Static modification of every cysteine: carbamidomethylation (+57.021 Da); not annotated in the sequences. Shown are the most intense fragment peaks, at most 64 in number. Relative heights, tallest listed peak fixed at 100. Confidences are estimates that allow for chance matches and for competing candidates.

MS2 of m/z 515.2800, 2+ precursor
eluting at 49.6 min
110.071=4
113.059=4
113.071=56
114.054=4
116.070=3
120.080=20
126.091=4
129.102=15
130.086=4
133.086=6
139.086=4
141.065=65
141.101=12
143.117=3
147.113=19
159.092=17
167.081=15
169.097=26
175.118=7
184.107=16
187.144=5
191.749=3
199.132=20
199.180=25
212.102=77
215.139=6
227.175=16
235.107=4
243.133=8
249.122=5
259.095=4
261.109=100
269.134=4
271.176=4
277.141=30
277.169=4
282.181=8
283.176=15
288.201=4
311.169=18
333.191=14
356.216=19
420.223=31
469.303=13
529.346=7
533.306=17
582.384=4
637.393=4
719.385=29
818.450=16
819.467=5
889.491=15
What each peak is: 147.113 (y1+); 333.191 (y2+); 420.223 (y3+); 533.306 (y4+); 719.385 (y5+); 818.450 (y6+); 889.491 (y7+); 141.065 (b1+); 212.102 (b2+); 311.169 (b3+); 129.102 (y1-H2O+); 130.086 (y1-NH3+); 113.071 (a1+); 184.107 (a2+); 283.176 (a3+); 159.092 (W immonium)
Top hit: (carb)-PAVWLSWK
ID confidence: 99%
Mods: carbamylation on the N-terminus; Molecular formula: C51H72N12O11; Theoretical neutral mass: 1028.5444 Da; Error: +1.1 ppm; Backbone bonds with an ion: 7 of 7; From protein: Roundabout homolog 4 (ROBO4, Q8WZ75); Position in protein: 262-269; Precursor neutral mass: 1028.545 Da; Stretches of unproven order: none

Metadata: The sample under study is from Homo sapiens. For these spectra the fragmentation method was HCD.